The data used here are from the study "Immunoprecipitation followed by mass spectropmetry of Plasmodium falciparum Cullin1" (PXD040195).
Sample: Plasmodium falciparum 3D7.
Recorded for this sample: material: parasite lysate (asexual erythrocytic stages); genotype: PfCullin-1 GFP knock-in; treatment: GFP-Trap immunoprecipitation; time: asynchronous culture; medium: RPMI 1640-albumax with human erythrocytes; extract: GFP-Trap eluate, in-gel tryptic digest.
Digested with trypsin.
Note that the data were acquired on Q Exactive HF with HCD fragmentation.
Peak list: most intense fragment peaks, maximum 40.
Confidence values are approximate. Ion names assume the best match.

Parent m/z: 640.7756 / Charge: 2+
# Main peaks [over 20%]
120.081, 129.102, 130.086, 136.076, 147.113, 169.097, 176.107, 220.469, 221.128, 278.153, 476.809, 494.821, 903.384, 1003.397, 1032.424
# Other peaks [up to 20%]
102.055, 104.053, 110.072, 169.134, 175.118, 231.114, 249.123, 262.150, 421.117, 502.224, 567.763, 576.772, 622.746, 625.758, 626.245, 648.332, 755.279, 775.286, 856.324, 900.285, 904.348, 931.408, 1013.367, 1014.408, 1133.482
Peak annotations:
- y1, 147.11
- y2, 278.15
- y8, 903.38
- y9, 1032.42
- y10, 1133.48
- b2, 249.12
- b9, 1003.40
- y1-H2O, 129.10
- y1-NH3, 130.09
- y9-H2O, 1014.41
- b2-H2O, 231.11
- a2, 221.13
- immonium E, 102.06
- immonium M, 104.05
- immonium F, 120.08
Interpretation: FTESSVQSDMK with a sodium ion in place of a proton (+21.982 Da); the site is not settled
Match probability: 90%
Also possible: -
Species: Plasmodium falciparum